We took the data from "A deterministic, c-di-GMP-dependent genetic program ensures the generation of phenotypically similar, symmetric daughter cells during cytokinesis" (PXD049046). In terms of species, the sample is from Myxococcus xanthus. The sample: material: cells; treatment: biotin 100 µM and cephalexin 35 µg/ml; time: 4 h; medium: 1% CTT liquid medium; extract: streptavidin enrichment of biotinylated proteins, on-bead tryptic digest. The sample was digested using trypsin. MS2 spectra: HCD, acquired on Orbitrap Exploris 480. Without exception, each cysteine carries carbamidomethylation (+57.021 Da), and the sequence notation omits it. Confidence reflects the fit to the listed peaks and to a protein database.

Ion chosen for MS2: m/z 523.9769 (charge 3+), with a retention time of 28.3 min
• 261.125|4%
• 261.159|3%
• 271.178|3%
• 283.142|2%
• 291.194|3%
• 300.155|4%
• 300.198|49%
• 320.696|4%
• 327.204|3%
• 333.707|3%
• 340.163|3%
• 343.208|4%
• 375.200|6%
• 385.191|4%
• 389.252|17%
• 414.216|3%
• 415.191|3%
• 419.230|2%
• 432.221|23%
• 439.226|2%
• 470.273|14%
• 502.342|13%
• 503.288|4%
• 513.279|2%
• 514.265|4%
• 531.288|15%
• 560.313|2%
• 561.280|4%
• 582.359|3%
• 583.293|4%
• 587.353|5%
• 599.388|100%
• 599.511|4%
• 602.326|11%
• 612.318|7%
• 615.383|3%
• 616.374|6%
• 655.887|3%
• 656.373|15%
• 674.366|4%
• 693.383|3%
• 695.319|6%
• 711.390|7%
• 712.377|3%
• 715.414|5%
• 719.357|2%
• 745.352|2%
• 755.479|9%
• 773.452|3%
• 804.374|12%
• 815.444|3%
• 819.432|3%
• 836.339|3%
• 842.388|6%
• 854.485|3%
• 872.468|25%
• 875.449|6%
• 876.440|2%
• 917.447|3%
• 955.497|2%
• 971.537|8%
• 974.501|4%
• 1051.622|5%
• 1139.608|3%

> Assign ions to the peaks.
261.159 [b2]; 271.178 [y2-17]; 291.194 [y5-18^2]; 300.198 [y5^2]; 327.204 [internal KPT]; 333.707 [b6-18^2]; 385.191 [internal PMGV]; 389.252 [b3]; 502.342 [y4]; 582.359 [y5-17]; 583.293 [internal PTPMGV]; 587.353 [b5]; 599.388 [y5]; 755.479 [y7]; 815.444 [b7]; 872.468 [b8]; 971.537 [b9]

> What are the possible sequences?
FIKPTPMGVPLTLR, 0.99

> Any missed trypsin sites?
It has none.

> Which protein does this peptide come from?
PaaI family thioesterase (HNV28_14155, A0A7Y4MRE1), residues 103 to 116 (not unique: other genes encoding it, 1).